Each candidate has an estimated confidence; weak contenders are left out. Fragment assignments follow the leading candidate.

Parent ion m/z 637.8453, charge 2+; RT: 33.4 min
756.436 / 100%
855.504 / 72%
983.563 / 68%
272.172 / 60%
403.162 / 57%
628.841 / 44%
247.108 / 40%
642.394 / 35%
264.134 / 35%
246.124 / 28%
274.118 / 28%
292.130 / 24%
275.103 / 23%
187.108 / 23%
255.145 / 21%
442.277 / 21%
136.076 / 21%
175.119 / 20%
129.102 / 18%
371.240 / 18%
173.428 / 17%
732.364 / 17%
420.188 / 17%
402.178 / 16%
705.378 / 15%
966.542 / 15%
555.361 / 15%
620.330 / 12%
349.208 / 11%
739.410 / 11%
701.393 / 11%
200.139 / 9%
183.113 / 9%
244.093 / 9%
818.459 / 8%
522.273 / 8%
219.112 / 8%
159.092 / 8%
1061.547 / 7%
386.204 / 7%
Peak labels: y1 +R = 175.119, y2 +P = 272.172, y3 +V = 371.240, y4 +A = 442.277, y5 +L = 555.361, y6 +S = 642.394, y7 +N = 756.436, y8 +V = 855.504, y9 +Q = 983.563, b2 +QY = 292.130, b3 +Q = 420.188, y2-NH3 = 255.145, y7-NH3 = 739.410, y9-NH3 = 966.542, b2-H2O = 274.118, b2-NH3 = 275.103, b3-H2O = 402.178, b3-NH3 = 403.162, a2 = 264.134, parent-H2O++ = 628.841, internal NSLA = 386.204, imm. Y = 136.076
Top hit: QYQVNSLAVPR
Assignment confidence: firm, 99%
Modifications: none
Precursor mass error: -1.4 ppm
Matched intensity: 74%
Cleavages seen: 9 of 10
Measured neutral mass: 1273.676 Da
Stretches of unproven order: Q1-Y2

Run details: The sample was digested using trypsin. Recorded with HCD fragmentation (instrument: Orbitrap Fusion).